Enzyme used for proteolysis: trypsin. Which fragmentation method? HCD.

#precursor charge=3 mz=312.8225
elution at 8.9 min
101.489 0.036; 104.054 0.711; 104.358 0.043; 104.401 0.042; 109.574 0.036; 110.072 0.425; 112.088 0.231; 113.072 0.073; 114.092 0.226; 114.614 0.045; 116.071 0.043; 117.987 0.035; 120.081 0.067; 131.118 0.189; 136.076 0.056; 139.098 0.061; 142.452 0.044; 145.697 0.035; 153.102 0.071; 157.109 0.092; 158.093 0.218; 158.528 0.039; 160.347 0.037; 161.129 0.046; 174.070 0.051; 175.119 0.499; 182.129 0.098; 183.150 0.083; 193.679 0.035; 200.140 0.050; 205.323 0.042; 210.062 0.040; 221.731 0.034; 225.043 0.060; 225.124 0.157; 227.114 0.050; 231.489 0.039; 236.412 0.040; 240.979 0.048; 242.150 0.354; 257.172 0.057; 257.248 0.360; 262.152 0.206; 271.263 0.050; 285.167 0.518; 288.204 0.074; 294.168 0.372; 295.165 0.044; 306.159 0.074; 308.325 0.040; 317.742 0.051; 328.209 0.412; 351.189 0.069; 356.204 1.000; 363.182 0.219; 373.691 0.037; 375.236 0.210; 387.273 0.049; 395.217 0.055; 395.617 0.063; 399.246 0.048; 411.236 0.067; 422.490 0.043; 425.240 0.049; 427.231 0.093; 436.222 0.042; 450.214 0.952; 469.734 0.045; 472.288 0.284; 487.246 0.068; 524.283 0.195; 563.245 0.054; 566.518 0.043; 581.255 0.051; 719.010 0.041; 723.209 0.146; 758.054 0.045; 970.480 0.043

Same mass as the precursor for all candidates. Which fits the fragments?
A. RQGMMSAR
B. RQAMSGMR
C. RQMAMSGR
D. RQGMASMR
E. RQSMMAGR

B, RQAMSGMR. Matched b and y ions per candidate: 2 for A, 8 for B, 4 for C, 3 for D and 2 for E.

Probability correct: 99%
Fragment annotation:
  356.204 b3
  450.214 y4
  104.054 imm(M)
  285.167 b2
  175.119 y1
  328.209 a3
  112.088 imm(R-NH3)
  363.182 y3
  158.093 y1-NH3
  157.109 y1-H2O
  306.159 y2
  487.246 b4
  257.172 a2
  563.245 y5-H2O
  581.255 y5